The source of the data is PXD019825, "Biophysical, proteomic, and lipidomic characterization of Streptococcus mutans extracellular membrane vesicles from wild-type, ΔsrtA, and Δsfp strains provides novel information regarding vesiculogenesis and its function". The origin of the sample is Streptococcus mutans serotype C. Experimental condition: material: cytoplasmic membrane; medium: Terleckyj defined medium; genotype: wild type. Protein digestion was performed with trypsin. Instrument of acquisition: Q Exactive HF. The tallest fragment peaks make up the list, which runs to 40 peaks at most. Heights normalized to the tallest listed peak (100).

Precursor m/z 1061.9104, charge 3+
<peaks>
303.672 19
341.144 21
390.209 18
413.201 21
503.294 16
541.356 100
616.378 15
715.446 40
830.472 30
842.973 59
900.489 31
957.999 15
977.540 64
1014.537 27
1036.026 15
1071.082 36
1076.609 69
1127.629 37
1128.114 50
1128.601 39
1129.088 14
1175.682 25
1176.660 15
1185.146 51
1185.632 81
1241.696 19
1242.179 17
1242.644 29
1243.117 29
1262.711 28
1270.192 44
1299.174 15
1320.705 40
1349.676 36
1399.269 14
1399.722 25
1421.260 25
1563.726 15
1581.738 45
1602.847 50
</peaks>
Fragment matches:
541.356	y4
842.973	y15(2+)
900.489	y16(2+) +D
957.999	y17(2+) +D
1014.537	y18(2+) +I
1071.082	y19(2+) +I
1127.629	y20(2+) +I
1185.146	y21(2+) +D
1241.696	y22(2+) +I
1270.192	y23(2+) +G
1320.705	y24(2+) +T
413.201	b4-H2O
Proposed peptide: TLESLTGIDIIIDDTPEVVVLSGFDPIRR
How sure: high, 90%
Other contenders: none
Modifications: none | Calculated mass: 3182.7075 Da | Bond coverage: 11 of 28 | Source protein: Ribonuclease Y (rny, Q8DVK7) | Neutral mass: 3182.709 Da | Stretches of unproven order: T1-L5, T15-D25, P26-R29